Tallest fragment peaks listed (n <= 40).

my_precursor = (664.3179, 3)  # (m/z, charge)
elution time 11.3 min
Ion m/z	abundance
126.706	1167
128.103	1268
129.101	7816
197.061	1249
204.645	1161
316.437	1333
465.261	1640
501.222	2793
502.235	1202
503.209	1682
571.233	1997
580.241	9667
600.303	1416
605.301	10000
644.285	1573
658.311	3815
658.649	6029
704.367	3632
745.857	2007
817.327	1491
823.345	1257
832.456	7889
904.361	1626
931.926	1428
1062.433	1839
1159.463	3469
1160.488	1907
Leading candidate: RVFSDVKPGTSSGGDHGC(+57.02)K
Assignment confidence: probable
Close rivals: none
Theoretical neutral mass: 1989.9327 Da; Precursor error: -0.4 ppm; Bonds covered: 8 of 18; Protein match: Probable elongation factor 1-beta/1-delta 2 (eef-1B.2, Q9U2H9); Organism: Caenorhabditis elegans; Order not shown by the fragments: R1-D5, S12-D15, H16-K19
What each peak is:
* 129.10 = y1-H2O
* 465.26 = b8²⁺
* 501.22 = y4
* 503.21 = y10²⁺
* 571.23 = y12-H2O²⁺
* 580.24 = y12²⁺
* 605.30 = b5
* 644.29 = y13²⁺
* 658.31 = p-H2O³⁺
* 658.65 = p-NH3³⁺
* 704.37 = b6
* 745.86 = b15²⁺
* 817.33 = y8
* 832.46 = b7
* 904.36 = y9
* 1062.43 = y11
* 1159.46 = y12

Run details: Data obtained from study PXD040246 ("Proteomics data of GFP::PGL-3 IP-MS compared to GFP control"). This sample is of Caenorhabditis elegans origin. Sample details: material: embryos; treatment: heat stress (26 °C); extract: GFP-Trap immunoprecipitation. Protease: trypsin. Instrument used: Orbitrap Exploris 480. Fragmentation used: HCD.